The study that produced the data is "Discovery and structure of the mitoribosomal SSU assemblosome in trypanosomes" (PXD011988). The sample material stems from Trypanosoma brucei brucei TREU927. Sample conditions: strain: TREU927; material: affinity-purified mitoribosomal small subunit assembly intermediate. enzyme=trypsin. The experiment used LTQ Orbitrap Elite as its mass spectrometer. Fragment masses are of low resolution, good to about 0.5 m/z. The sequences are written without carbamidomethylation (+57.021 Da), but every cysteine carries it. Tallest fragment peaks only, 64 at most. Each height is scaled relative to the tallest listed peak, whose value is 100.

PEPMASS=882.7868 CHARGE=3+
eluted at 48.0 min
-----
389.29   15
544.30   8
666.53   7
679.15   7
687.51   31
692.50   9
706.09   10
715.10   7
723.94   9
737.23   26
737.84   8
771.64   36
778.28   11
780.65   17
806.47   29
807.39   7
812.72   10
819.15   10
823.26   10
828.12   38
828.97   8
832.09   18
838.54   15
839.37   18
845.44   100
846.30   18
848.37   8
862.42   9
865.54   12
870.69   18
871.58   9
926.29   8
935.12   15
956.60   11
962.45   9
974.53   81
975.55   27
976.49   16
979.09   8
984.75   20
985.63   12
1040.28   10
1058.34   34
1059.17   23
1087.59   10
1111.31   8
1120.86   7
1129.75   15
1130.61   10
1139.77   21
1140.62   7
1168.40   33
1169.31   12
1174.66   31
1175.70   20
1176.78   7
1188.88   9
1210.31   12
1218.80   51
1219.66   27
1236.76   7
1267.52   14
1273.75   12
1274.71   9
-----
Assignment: LPTGYFVEETVHVSLPNATSN(deam)GGKK
Conf.: 0.95
Modifications: deamidation on N21 | Precursor mass error: +1.8 ppm | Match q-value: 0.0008 | Source protein: Trans-sialidase (Tb09.211.4510, Q38D60) | Position in protein: 63-87 | Precursor neutral mass: 2645.339 Da | Order not fixed by the main ion series: E9-V11, P16-A18, T19-N21, G22-K25
Identified fragments: [(845.44, "y24+++"), (974.53, "y10"), (1218.80, "y23++"), (828.12, "b15-H2O++"), (771.64, "b14-H2O++"), (1058.34, "y20++"), (1168.40, "y22++"), (687.51, "b12++"), (1174.66, "y12"), (975.55, "y10 M+1"), (737.23, "b13++"), (1139.77, "y21++"), (1175.70, "y12 M+1"), (984.75, "y19++"), (870.69, "y17++"), (780.65, "b14++"), (1129.75, "b21++"), (935.12, "y18++"), (389.29, "y4"), (1267.52, "y24++"), (1273.75, "y13"), (778.28, "b7"), (706.09, "y14++ or y20+++"), (1087.59, "y11"), (1274.71, "y13 M+1"), (692.50, "y7"), (544.30, "y11++"), (679.15, "b6"), (1236.76, "b11")]